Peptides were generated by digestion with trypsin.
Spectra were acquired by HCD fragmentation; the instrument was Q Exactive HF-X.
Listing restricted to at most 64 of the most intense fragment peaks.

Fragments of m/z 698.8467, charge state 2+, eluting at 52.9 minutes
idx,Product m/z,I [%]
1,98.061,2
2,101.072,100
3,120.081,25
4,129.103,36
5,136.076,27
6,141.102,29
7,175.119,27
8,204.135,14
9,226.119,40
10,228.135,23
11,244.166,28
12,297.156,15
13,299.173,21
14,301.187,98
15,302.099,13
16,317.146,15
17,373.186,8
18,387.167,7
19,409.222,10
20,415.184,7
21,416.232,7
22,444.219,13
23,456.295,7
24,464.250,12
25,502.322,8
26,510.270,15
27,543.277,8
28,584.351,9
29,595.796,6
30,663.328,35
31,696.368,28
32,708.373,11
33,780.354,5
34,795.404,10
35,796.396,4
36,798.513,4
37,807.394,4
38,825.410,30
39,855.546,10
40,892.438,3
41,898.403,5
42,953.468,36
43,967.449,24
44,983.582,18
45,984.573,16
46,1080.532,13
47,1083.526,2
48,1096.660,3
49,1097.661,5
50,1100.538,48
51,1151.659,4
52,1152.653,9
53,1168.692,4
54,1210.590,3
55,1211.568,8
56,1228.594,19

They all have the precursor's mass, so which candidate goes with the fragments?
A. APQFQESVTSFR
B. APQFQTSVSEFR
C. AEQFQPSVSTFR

Choose A, APQFQESVTSFR. The matched b and y ions number 11 for A, 8 for B and 4 for C.

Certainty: 99%
What each peak is: 101.07 = immonium Q, 120.08 = immonium F, 141.10 = a2, 175.12 = y1, 297.16 = b3, 373.19 = int(PQF), 409.22 = y3, 416.23 = a4, 444.22 = b4, 510.27 = y4, 663.33 = y11(2+), 696.37 = y6, 807.39 = y7-H2O, 825.41 = y7, 953.47 = y8, 1100.54 = y9, 1210.59 = y10-H2O, 1211.57 = y10-NH3, 1228.59 = y10
Apparently also in the isolation window: TSQLGDSPFYPGK, charge 2, m/z 698.84; its peaks: 204.14 = y2, 301.19 = y3, 317.15 = b3, 464.25 = y4, 708.37 = y6, 795.40 = y7, 967.45 = y9, 1080.53 = y10